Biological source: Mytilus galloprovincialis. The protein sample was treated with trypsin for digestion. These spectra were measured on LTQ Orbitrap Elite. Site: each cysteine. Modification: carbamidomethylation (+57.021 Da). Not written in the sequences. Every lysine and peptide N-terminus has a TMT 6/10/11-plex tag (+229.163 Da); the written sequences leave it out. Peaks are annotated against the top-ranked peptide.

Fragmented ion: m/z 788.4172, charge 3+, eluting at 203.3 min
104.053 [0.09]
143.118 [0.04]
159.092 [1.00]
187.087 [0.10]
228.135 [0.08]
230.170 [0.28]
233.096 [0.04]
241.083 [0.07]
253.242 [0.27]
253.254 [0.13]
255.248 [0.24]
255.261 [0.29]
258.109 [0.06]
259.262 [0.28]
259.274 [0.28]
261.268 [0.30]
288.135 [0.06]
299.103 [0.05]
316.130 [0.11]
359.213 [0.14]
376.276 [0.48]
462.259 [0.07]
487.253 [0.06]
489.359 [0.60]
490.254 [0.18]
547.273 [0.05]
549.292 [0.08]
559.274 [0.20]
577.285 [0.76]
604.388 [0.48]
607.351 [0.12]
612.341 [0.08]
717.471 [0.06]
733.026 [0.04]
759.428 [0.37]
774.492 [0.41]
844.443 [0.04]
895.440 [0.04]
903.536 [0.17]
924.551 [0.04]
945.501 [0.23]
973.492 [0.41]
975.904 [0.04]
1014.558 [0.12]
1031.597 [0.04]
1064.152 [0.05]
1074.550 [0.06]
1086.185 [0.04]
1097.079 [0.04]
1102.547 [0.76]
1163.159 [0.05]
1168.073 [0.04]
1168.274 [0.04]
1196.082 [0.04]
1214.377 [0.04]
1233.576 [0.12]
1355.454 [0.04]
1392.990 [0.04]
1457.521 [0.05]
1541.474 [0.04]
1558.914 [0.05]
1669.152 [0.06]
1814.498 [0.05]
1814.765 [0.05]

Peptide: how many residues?
It has 16 residues.

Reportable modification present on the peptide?
No reportable modification.

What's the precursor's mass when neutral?
2362.230 Da = 3 × (m/z − 1.00728).

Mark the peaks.
104.053 = Imm-M, 159.092 = Imm-W, 228.135 = internal VQ, 230.170 = cleaved tag, 258.109 = internal QE, 288.135 = internal WE-CO, 316.130 = internal WE, 359.213 = b1, 376.276 = y1, 462.259 = a2, 489.359 = y2, 490.254 = b2, 549.292 = a3, 559.274 = b3-H2O, 577.285 = b3, 604.388 = y3, 717.471 = y4, 774.492 = y5, 903.536 = y6, 1014.558 = y7-NH3, 1031.597 = y7, 1074.550 = a7, 1102.547 = b7, 1233.576 = b8

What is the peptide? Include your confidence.
EMSPLWEMVQEGIDIK (99%)

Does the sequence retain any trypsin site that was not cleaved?
No.

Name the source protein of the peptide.
Cysteine desulfurase (MGAL_10B085461, A0A8B6GZT3), residues 438 to 453.